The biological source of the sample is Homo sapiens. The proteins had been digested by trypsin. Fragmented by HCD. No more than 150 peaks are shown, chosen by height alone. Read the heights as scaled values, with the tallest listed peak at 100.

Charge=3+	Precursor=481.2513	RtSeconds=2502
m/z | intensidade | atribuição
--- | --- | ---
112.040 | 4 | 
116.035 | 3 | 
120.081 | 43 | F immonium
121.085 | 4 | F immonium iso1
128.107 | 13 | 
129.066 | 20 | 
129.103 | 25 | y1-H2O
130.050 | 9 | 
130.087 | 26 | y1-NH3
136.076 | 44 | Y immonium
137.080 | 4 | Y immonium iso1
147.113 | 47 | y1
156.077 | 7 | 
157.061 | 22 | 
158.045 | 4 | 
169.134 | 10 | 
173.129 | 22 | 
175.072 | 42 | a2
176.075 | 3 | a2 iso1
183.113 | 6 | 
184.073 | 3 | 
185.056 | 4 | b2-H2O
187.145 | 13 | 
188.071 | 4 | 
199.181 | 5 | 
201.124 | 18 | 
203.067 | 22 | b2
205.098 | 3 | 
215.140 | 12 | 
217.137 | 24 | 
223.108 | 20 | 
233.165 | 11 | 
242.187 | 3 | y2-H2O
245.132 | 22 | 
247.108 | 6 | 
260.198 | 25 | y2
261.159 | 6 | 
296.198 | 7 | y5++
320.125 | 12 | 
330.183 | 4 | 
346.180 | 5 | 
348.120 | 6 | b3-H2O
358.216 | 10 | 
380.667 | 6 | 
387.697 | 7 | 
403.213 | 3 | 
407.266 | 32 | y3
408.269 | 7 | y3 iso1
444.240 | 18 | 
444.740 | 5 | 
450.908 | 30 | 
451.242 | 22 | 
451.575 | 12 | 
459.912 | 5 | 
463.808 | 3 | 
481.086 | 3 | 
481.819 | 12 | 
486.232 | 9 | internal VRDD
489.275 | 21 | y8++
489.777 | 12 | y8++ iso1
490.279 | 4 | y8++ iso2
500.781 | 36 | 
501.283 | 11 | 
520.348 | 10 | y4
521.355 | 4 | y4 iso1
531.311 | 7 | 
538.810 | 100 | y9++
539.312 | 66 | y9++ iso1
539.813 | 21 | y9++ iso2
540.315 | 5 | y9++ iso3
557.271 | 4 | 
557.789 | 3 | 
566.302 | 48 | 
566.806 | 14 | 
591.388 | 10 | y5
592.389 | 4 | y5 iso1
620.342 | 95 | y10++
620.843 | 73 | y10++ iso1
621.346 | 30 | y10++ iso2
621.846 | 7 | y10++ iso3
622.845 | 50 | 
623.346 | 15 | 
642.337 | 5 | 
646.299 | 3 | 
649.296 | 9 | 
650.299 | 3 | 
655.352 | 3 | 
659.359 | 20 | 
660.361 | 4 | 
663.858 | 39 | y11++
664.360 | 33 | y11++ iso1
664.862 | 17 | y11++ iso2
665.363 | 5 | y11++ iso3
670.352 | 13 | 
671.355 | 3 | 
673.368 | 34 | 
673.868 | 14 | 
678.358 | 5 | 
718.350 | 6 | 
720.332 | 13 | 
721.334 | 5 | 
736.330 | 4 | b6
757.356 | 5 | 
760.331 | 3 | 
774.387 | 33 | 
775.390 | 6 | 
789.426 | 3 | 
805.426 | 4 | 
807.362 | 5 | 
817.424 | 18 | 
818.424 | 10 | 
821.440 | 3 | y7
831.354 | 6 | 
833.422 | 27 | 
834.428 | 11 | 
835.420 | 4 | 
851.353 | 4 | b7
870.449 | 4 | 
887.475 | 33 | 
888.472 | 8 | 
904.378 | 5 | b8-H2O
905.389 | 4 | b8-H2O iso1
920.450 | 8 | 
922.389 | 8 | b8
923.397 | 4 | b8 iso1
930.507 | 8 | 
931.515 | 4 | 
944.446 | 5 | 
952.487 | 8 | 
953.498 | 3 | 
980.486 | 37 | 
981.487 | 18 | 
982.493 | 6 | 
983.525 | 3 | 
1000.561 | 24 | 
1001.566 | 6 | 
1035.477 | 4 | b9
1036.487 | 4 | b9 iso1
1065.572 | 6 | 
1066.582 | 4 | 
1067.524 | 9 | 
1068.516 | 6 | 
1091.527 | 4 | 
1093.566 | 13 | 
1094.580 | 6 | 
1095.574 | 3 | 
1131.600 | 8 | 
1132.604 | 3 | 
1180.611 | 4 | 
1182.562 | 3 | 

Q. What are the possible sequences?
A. {"N(deam)SYVRDDAIFIK": 0.99}

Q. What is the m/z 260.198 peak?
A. What appears at m/z 260.198 is y2, namely the last 2 residues (IK), charge 1+.